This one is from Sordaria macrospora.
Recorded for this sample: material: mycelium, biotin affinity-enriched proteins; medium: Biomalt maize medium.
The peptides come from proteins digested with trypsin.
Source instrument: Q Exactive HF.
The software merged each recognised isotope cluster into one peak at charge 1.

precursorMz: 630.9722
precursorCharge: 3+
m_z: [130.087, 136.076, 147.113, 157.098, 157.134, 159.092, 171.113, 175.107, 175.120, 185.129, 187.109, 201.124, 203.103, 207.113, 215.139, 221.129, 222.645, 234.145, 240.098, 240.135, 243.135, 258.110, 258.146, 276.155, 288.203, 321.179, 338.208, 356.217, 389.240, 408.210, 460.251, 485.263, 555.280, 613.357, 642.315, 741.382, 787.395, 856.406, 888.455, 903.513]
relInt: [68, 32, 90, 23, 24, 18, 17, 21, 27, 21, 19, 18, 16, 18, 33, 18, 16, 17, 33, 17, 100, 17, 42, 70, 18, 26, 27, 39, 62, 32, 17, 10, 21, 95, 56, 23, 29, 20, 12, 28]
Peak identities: 147.113 = y1 +K; 234.145 = y2 +S; 321.179 = y3 +S; 408.210 = y4 +S; 555.280 = y5 +F; 642.315 = y6 +S; 741.382 = y7 +V; 856.406 = y8 +D; 203.103 = b2 +TT; 460.251 = b4 +TR; 787.395 = b7 +PTE; 888.455 = b8 +T; 130.087 = y1-NH3; 175.107 = a2; 276.155 = a3; 187.109 = internal VS
Peptide: TTTRPTETFDVSFSSSK
Probability correct: 99%
Mods: none
Molecular formula: C81H127N21O31
Share of listed intensity explained: 42%
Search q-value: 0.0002
From protein: Adhesin domain-containing protein (SMACR_02321, A0A8S8ZZW6)
Residues: 372-388
Measured neutral mass: 1889.895 Da
Order not fixed by the main ion series: T3-R4, P5-E7